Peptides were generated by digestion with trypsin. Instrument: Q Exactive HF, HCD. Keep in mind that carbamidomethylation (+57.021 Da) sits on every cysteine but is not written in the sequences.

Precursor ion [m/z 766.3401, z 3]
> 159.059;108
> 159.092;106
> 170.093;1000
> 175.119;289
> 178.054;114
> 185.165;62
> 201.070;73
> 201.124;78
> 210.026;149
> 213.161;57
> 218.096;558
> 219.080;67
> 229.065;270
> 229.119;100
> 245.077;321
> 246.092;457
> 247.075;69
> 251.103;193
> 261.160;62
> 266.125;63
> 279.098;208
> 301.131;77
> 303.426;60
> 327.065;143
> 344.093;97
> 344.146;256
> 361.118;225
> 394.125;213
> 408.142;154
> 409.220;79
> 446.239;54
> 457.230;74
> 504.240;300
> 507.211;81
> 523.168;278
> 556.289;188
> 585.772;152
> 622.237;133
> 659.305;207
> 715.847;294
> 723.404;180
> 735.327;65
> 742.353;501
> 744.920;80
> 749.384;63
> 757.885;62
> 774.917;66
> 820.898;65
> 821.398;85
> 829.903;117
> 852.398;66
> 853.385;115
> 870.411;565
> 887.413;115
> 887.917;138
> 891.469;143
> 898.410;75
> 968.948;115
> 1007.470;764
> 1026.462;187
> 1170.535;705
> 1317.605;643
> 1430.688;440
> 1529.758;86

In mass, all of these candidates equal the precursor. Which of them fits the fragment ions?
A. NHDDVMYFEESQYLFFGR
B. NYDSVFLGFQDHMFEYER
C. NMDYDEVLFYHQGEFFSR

NMDYDEVLFYHQGEFFSR, labeled C.

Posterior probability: 0.99
Identified fragments: 175.119: y1; 185.165: internal VL-CO; 201.124: internal EV-CO; 213.161: internal VL; 218.096: a2; 219.080: internal MD-CO; 229.065: b2-NH3; 229.119: internal EV; 245.077: internal DE; 246.092: b2; 247.075: internal MD; 251.103: internal DY-CO; 261.160: internal LF; 266.125: internal HQ; 279.098: internal DY; 301.131: internal YH; 344.093: b3-NH3; 344.146: internal DEV; 361.118: b3; 394.125: internal DYD; 408.142: internal YDE; 409.220: y3; 457.230: internal DEVL; 504.240: y8++; 507.211: internal YDEV; 523.168: internal DYDE; 556.289: y4; 585.772: y9++; 659.305: y10++; 715.847: y11++; 742.353: y6; 820.898: y13-H2O++; 821.398: y13-H2O++ iso1; 829.903: y13++; 852.398: y7-H2O; 853.385: y7-NH3; 870.411: y7; 887.413: y14++; 887.917: y14++ iso1; 968.948: y15++; 1007.470: y8; 1026.462: y16++; 1170.535: y9; 1317.605: y10; 1430.688: y11; 1529.758: y12